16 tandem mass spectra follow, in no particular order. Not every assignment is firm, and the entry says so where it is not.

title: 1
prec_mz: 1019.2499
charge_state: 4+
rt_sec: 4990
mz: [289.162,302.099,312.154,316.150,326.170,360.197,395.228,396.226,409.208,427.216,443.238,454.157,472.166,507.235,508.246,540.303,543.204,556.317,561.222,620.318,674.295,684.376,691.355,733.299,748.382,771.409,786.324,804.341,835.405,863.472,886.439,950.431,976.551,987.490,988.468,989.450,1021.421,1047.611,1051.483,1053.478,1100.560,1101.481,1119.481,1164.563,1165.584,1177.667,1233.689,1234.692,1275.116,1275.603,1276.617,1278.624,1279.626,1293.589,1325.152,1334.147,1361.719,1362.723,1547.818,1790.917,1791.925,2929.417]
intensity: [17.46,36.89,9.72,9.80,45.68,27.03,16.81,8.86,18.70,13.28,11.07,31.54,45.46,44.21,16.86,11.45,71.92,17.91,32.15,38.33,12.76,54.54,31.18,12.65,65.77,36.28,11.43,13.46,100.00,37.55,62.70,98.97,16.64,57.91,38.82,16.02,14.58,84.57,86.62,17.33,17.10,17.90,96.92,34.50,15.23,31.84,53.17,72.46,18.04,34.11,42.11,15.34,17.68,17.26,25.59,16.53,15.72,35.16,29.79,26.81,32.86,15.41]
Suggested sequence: WGSEC(cam)LATDVPLDTLESNLQHLSVLELTDSGALM(ox)ANR selected as M+2 [0.80] or WGSEC(cam)LATDVPLDTLESN(deam)LQHLSVLELTDSGALM(ox)ANR selected as M+1 [0.05]
Deamidation and a 13C precursor both add about 1 Da.
Fragment ions under the best match: [(289.162, "y2"), (312.154, "int. DVP"), (316.150, "int. TDV"), (326.170, "int. PLD"), (360.197, "y3"), (409.208, "y8-18^2"), (427.216, "int. PLDT"), (443.238, "y4-64"), (507.235, "y4"), (540.303, "int. PLDTL"), (556.317, "y5-64"), (620.318, "y5"), (684.376, "y7-64"), (691.355, "y6"), (733.299, "b6"), (748.382, "y7"), (771.409, "y8-64"), (786.324, "b7-18"), (804.341, "b7"), (835.405, "y8"), (886.439, "y9-64"), (950.431, "y9"), (987.490, "y10-64"), (1051.483, "y10"), (1101.481, "b10-18"), (1119.481, "b10"), (1164.563, "y11"), (1275.116, "b23-18^2"), (1275.603, "y12-18"), (1276.617, "y12-18 M+1"), (1293.589, "y12"), (1325.152, "b24-17^2")]

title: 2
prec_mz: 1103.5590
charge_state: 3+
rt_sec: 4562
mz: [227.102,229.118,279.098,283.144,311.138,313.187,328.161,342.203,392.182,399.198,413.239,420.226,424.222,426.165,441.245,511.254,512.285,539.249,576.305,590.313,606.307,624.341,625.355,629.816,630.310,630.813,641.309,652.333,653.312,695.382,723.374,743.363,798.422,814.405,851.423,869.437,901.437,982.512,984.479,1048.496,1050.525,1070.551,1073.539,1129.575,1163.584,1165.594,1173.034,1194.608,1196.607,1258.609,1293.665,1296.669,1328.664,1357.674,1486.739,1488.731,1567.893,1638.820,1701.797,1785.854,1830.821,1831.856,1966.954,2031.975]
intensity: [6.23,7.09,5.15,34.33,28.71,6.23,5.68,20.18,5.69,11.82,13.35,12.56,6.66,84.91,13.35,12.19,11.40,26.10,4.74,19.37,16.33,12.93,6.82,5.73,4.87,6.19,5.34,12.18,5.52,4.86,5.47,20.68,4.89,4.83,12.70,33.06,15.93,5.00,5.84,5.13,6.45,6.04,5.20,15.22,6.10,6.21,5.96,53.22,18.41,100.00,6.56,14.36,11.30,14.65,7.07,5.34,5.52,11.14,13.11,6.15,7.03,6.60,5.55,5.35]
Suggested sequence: FYDLLAQQAILSLESEQVPLM(ox)SAHWC(cam)LK selected as M+2 [0.80] or FYDLLAQQAILSLESEQ(deam)VPLM(ox)SAHWC(cam)LK selected as M+1 [0.15]
Deamidation and a 13C precursor both add about 1 Da.
Fragment ions under the best match: [(229.118, "int. DL"), (279.098, "int. YD"), (283.144, "a2"), (311.138, "b2"), (313.187, "int. LAQ"), (328.161, "int. AQQ"), (342.203, "int. DLL"), (392.182, "int. YDL"), (399.198, "y6-17^2"), (413.239, "int. DLLA"), (420.226, "y3"), (426.165, "b3"), (441.245, "int. LAQQ"), (511.254, "a4"), (539.249, "b4"), (606.307, "y4"), (624.341, "a5"), (629.816, "y10^2"), (652.333, "b5"), (723.374, "b6"), (743.363, "y5"), (814.405, "y6"), (851.423, "b7"), (901.437, "y7"), (1050.525, "b9"), (1194.608, "y10-64"), (1258.609, "y10"), (1357.674, "y11"), (1701.797, "y14"), (1830.821, "y15"), (1966.954, "y17-64")]

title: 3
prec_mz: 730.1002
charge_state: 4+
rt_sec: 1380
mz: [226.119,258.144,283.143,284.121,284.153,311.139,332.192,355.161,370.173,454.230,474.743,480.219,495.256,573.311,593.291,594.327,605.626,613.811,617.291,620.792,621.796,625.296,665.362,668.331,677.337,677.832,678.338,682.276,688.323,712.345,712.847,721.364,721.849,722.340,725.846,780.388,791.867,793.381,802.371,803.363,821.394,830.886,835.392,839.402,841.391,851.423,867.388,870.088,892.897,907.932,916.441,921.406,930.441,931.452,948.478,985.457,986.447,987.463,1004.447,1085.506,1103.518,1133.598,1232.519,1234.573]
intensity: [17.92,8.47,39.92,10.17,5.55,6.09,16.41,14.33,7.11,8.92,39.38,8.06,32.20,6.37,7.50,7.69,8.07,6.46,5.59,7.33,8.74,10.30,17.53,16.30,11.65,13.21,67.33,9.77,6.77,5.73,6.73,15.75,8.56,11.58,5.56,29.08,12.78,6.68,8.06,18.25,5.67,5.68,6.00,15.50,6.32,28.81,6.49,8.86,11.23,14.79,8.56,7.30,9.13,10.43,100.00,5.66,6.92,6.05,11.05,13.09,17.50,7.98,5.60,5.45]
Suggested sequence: no reliable match

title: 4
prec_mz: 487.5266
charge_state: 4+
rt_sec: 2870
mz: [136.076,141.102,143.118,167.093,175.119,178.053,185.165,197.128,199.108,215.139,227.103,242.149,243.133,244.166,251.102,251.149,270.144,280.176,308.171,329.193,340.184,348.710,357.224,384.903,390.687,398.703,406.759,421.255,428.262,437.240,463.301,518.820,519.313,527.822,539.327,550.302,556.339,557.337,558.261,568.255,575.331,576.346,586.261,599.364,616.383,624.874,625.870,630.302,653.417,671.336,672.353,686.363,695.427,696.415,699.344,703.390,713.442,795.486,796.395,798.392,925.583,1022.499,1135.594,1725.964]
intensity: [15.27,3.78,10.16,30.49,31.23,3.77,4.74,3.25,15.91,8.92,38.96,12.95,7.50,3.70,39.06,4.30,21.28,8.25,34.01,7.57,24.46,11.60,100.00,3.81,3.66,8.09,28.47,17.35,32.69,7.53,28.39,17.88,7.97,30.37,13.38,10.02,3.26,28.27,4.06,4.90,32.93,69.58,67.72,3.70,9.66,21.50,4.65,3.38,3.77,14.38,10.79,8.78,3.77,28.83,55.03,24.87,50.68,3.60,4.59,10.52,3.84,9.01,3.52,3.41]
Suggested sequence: (cam)-DYLHLPPEIVPATLRR [0.50] or DYLH(cam)LPPEIVPATLRR [0.15] or D(cam)YLHLPPEIVPATLRR [0.05]
Positional isomers that this scan does not fully resolve.
Fragment ions under the best match: [(136.076, "immonium Y"), (175.119, "y1"), (197.128, "int. VP"), (199.108, "int. PE-28"), (215.139, "int. TL"), (227.103, "int. PE"), (243.133, "int. EI"), (251.149, "int. LH"), (270.144, "int. PAT"), (340.184, "int. PEI"), (348.710, "y6-17^2"), (357.224, "y6^2"), (398.703, "b6^2"), (406.759, "y7^2"), (437.240, "int. LPPE"), (463.301, "y8^2"), (518.820, "y9-18^2"), (519.313, "y9-17^2"), (527.822, "y9^2"), (539.327, "int. PATLR"), (568.255, "b4-18"), (576.346, "y10^2"), (586.261, "b4"), (599.364, "y5-17"), (616.383, "y5"), (624.874, "y11^2"), (695.427, "y6-18"), (696.415, "y6-17"), (699.344, "b5"), (713.442, "y6"), (795.486, "y7-17"), (796.395, "b6"), (1022.499, "b8")]

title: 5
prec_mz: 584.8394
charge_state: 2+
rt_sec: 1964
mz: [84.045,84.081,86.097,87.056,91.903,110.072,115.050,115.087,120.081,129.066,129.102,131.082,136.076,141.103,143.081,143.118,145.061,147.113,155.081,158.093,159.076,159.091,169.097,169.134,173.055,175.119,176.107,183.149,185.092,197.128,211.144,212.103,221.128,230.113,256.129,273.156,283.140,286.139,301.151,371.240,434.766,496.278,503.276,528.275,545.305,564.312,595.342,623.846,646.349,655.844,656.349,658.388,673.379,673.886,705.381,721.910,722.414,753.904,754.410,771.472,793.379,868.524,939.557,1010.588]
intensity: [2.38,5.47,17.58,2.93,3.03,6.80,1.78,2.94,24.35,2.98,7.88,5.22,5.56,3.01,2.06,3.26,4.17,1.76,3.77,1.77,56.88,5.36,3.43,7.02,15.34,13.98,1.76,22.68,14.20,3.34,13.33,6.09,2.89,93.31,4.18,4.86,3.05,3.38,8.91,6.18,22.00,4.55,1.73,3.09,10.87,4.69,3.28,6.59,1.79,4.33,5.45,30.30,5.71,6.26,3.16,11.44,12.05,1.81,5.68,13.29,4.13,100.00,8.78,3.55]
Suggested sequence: TGAAPIID(cam)VVR [0.70]
Fragment ions: [(86.097, "immonium L/I"), (115.087, "int. AA-28"), (129.066, "int. GA"), (131.082, "a2"), (141.103, "int. AP-28"), (143.081, "int. AA"), (158.093, "y1-17"), (159.076, "b2"), (169.097, "int. AP"), (175.119, "y1"), (183.149, "int. PI-28"), (211.144, "int. PI"), (212.103, "b3-18"), (230.113, "b3"), (273.156, "a4"), (283.140, "b4-18"), (286.139, "int. ID(cam)"), (301.151, "b4"), (434.766, "y7^2"), (496.278, "int. PIID(cam)"), (528.275, "y4-17"), (545.305, "y4"), (595.342, "int. PIID(cam)V"), (658.388, "y5"), (771.472, "y6"), (868.524, "y7"), (939.557, "y8")]

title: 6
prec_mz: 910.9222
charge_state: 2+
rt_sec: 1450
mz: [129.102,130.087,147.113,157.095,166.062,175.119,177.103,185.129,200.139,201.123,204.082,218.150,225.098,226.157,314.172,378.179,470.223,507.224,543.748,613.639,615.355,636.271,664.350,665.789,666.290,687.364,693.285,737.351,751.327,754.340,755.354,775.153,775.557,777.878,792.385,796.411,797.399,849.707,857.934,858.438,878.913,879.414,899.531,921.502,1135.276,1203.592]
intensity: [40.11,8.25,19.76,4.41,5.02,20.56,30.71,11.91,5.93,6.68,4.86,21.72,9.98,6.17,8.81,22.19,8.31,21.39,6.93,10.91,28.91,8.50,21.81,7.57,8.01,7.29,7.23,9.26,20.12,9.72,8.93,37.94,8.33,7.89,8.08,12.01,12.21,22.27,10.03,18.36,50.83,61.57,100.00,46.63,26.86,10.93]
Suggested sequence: LAELH(cam)GNM(ox)FVEEC(cam)AK [0.60] or LAELHGNM(ox)FVE(cam)EC(cam)AK [0.10]
Positional isomers that this scan does not fully resolve.
Fragment ions under the best match: [(129.102, "y1-18"), (130.087, "y1-17"), (147.113, "y1"), (185.129, "b2"), (200.139, "y2-18"), (201.123, "y2-17"), (218.150, "y2"), (314.172, "b3"), (378.179, "y3"), (470.223, "b8^2"), (507.224, "y4"), (543.748, "b9^2"), (636.271, "y5"), (754.340, "y12^2"), (792.385, "b7")]

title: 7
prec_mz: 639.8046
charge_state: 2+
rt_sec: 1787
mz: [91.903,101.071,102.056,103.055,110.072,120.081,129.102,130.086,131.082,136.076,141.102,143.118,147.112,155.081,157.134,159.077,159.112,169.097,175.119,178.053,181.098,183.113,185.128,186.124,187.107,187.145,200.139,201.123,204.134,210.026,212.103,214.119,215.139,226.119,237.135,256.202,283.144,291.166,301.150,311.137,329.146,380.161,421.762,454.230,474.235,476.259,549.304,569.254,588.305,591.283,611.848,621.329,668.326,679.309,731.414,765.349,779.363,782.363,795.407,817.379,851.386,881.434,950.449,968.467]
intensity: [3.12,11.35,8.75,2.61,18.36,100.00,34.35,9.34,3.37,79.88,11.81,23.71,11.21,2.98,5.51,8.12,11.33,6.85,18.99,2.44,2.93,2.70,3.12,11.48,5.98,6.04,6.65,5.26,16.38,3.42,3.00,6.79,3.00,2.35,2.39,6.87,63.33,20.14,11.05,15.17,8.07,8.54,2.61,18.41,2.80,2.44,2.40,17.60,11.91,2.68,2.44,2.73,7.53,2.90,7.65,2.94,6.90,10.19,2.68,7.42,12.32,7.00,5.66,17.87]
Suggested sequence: unidentified

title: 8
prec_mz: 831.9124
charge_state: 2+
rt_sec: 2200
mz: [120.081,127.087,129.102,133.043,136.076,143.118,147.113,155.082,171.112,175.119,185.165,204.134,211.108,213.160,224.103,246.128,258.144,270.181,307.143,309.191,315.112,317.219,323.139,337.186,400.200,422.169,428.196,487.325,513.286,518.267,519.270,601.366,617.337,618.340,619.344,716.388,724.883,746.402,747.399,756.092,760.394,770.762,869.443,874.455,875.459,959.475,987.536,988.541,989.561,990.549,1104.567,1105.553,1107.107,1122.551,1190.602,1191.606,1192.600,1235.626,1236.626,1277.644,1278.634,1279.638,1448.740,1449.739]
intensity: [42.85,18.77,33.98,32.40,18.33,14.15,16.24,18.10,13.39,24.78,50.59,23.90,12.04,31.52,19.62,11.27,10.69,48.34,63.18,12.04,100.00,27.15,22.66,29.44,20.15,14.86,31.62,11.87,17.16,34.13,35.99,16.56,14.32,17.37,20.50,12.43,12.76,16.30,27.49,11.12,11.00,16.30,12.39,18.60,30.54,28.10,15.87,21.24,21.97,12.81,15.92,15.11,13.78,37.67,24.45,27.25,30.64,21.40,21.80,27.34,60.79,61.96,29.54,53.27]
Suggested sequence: no reliable match

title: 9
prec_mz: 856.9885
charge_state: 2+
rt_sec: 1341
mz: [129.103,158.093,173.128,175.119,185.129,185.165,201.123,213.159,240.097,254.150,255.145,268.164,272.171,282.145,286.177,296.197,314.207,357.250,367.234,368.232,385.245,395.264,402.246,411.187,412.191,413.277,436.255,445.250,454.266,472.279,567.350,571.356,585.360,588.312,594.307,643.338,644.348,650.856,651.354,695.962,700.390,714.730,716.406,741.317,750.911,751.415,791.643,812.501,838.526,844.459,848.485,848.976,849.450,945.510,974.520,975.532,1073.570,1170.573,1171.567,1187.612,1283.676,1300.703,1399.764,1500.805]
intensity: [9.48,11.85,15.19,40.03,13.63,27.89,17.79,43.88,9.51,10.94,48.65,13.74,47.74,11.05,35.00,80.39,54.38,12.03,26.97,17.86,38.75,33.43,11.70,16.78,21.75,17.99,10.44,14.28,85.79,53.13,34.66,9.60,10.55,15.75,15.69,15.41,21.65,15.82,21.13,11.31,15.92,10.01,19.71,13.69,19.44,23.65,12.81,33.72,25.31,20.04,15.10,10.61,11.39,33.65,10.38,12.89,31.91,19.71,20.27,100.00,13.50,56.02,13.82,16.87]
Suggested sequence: VLTVINQTQKE(cam)NLR [0.65] or VLTVINQTQK(cam)ENLR [0.10]
Positional isomers that this scan does not fully resolve.
Fragment ions under the best match: [(158.093, "y1-17"), (173.128, "int. TV-28"), (175.119, "y1"), (185.165, "a2"), (201.123, "int. TV"), (213.159, "b2"), (296.197, "b3-18"), (314.207, "b3"), (395.264, "b4-18"), (402.246, "y3"), (413.277, "b4"), (588.312, "y4"), (594.307, "y9^2"), (650.856, "y10^2"), (651.354, "y10^2 M+1"), (700.390, "y11^2"), (716.406, "y5"), (750.911, "y12^2"), (751.415, "y12^2 M+1"), (844.459, "y6"), (945.510, "y7"), (1073.570, "y8"), (1170.573, "y9-17"), (1171.567, "y9-17 M+1"), (1187.612, "y9"), (1283.676, "y10-17"), (1300.703, "y10"), (1399.764, "y11"), (1500.805, "y12")]

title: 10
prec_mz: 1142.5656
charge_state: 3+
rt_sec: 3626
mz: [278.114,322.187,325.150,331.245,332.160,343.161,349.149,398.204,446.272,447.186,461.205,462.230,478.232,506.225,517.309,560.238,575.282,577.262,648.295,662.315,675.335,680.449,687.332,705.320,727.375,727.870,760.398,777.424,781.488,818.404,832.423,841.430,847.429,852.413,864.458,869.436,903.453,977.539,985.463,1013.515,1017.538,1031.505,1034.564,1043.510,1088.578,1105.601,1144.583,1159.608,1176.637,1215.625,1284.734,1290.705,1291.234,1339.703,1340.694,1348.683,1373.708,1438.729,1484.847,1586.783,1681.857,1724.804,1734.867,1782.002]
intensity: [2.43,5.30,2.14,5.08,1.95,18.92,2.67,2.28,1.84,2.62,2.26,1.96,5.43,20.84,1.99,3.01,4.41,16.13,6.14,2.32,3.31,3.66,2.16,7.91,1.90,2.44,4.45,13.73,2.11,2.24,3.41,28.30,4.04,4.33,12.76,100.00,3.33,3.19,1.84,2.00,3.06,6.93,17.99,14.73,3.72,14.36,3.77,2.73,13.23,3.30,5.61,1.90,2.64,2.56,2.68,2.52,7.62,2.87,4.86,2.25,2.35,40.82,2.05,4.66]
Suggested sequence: SVNYAAGLSPYADKGKC(cam)GLPEIFDPPEELER selected as M+3 [0.35]
Fragment ions: [(332.160, "int. PYA"), (349.149, "int. NYA"), (447.186, "b4-17"), (478.232, "int. YADK"), (575.282, "int. PYADK"), (675.335, "y5"), (687.332, "y11^2"), (852.413, "y7-17"), (869.436, "y7")]

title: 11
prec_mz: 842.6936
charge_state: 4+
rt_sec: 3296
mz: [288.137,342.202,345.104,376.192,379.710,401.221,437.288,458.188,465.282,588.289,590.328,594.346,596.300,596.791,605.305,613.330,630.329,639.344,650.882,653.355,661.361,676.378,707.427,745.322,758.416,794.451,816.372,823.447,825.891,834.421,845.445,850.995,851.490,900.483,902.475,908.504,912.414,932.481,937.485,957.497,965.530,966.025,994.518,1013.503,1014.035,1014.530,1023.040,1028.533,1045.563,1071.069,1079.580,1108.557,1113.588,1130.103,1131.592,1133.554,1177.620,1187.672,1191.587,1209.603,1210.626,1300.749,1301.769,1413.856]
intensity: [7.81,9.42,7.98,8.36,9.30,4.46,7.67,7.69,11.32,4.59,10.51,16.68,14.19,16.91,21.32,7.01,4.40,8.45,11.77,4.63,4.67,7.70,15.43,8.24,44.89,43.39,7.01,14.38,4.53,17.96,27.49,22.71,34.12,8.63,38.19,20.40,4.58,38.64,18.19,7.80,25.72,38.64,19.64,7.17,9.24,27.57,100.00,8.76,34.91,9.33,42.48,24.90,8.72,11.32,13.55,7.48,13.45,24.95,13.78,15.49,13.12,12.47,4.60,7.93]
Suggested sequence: IITHPNFNGNTLDNDIM(ox)LIK(ac)LSSPATLNSR [0.55]
Fragment ions: [(345.104, "int. DND"), (376.192, "y3"), (379.710, "y7^2"), (437.288, "a4"), (458.188, "int. LDND"), (465.282, "b4"), (590.328, "y5"), (596.300, "b11-18^2"), (596.791, "b11-17^2"), (605.305, "b11^2"), (661.361, "y6"), (676.378, "b6"), (758.416, "y7"), (823.447, "b7"), (845.445, "y8"), (851.490, "y15^2"), (900.483, "y16-17^2"), (932.481, "y9"), (937.485, "b8"), (957.497, "y17-17^2"), (966.025, "y17^2"), (994.518, "b9"), (1014.530, "y18-18^2"), (1028.533, "y10-17"), (1045.563, "y10"), (1071.069, "y19-18^2"), (1108.557, "b10"), (1191.587, "b11-18"), (1209.603, "b11")]

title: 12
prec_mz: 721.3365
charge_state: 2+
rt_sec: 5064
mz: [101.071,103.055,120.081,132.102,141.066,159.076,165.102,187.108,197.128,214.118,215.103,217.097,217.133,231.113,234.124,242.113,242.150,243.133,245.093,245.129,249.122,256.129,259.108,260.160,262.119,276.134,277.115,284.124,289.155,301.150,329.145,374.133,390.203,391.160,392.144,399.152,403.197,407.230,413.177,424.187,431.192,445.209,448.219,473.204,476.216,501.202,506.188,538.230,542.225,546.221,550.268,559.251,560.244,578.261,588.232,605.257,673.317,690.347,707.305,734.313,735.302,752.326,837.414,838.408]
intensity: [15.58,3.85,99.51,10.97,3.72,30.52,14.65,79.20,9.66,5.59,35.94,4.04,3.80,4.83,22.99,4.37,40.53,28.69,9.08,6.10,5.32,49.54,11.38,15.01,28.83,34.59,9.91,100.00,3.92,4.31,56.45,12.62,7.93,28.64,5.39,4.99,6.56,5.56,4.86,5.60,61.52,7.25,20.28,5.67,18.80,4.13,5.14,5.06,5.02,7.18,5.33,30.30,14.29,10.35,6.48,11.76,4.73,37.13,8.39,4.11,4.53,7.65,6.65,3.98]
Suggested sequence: DVNFEFPE(cam)FQL [0.75]
Fragment ions: [(101.071, "immonium Q"), (120.081, "immonium F"), (132.102, "y1"), (187.108, "a2"), (215.103, "b2"), (242.150, "y2-18"), (243.133, "y2-17"), (260.160, "y2"), (301.150, "a3"), (329.145, "b3"), (390.203, "y3-17"), (391.160, "int. NFE"), (407.230, "y3"), (424.187, "int. FEF"), (431.192, "int. FPE(cam)"), (448.219, "a4"), (476.216, "b4"), (538.230, "int. NFEF"), (559.251, "int. PE(cam)FQ"), (578.261, "int. FPE(cam)F"), (588.232, "b5-17"), (605.257, "b5"), (673.317, "y5-17"), (690.347, "y5"), (734.313, "b6-18"), (735.302, "b6-17"), (752.326, "b6"), (837.414, "y6")]

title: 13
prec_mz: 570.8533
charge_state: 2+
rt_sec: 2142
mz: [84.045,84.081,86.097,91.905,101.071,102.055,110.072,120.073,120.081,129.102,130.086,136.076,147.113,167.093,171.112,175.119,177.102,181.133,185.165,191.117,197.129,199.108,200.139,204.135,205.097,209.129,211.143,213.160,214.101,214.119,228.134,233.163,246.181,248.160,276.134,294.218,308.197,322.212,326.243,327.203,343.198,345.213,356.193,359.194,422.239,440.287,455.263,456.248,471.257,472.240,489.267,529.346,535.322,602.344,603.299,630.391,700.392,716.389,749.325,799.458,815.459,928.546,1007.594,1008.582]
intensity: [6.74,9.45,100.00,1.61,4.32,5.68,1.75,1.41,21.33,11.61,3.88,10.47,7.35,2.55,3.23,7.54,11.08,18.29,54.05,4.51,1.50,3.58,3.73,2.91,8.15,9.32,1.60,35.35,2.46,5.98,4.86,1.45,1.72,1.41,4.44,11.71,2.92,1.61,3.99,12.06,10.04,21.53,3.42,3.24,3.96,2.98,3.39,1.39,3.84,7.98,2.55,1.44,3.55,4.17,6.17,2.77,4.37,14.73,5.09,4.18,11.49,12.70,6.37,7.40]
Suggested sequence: no peptide assigned

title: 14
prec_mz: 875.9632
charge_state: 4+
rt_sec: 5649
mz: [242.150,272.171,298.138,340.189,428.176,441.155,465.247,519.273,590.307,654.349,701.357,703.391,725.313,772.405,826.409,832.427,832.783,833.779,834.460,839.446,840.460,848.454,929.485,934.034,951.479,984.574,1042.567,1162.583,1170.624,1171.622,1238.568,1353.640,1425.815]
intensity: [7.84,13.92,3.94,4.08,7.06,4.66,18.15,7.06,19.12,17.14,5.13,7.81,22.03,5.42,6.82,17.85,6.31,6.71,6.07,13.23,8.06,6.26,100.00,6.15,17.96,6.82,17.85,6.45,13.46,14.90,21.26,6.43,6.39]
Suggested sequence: LLPSDQPAEPNFSTLLTAASYLQLPELAALC(cam)R selected as M+1 [0.90]
Fragment ions: [(242.150, "int. LQ"), (298.138, "int. PAE"), (428.176, "int. PSDQ"), (465.247, "y8^2"), (519.273, "y4"), (590.307, "y5"), (654.349, "b6"), (703.391, "y6"), (832.427, "y7"), (929.485, "y8"), (951.479, "b9"), (1042.567, "y9"), (1162.583, "b11"), (1170.624, "y10"), (1171.622, "y10 M+1")]

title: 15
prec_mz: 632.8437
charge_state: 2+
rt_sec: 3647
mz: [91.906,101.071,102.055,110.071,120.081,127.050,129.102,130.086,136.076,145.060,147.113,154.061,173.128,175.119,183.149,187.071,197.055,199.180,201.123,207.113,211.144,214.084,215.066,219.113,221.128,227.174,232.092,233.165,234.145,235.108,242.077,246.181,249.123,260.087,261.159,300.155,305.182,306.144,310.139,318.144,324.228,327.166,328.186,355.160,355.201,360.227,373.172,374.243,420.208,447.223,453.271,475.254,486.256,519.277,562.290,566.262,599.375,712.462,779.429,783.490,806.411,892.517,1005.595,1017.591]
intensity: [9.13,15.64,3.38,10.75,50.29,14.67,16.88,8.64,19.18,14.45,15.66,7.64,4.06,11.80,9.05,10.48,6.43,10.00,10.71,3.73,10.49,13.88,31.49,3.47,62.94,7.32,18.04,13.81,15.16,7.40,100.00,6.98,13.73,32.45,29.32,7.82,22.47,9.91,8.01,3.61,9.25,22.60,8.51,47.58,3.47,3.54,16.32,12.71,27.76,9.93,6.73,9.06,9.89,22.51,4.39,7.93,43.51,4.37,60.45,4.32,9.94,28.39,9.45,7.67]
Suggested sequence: (cam)-DSLIFLVDASK [0.50] or D(cam)SLIFLVDASK [0.20]
Positional isomers that this scan does not fully resolve.
Fragment ions under the best match: [(120.081, "immonium F"), (129.102, "y1-18"), (130.086, "y1-17"), (145.060, "a1"), (147.113, "y1"), (173.128, "int. SL-28"), (187.071, "int. DA"), (199.180, "int. LI-28"), (201.123, "int. SL"), (227.174, "int. LI"), (232.092, "a2"), (233.165, "int. IF-28"), (234.145, "y2"), (242.077, "b2-18"), (260.087, "b2"), (261.159, "int. IF"), (305.182, "y3"), (328.186, "int. LVD"), (355.160, "b3-18"), (360.227, "int. FLV"), (373.172, "b3"), (374.243, "int. LIF"), (420.208, "y4"), (475.254, "int. FLVD"), (486.256, "b4"), (519.277, "y5"), (779.429, "y7"), (892.517, "y8"), (1005.595, "y9")]

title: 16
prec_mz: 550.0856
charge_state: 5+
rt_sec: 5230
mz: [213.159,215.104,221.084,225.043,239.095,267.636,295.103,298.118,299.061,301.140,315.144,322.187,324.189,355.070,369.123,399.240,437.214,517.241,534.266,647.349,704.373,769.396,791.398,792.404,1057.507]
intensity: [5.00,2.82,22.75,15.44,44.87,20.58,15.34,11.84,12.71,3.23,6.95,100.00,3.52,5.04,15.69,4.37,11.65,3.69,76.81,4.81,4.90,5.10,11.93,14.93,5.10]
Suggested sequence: unassigned

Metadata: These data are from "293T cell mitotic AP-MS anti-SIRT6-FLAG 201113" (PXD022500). This one is from Homo sapiens. The sample: strain: HEK293T; material: cells; treatment: paclitaxel (mitotic arrest); time: mitosis; medium: DMEM with 10% fetal bovine serum; extract: anti-FLAG immunoprecipitation, in-gel digest. The enzyme used for digestion was trypsin. Instrument: Q Exactive HF, HCD.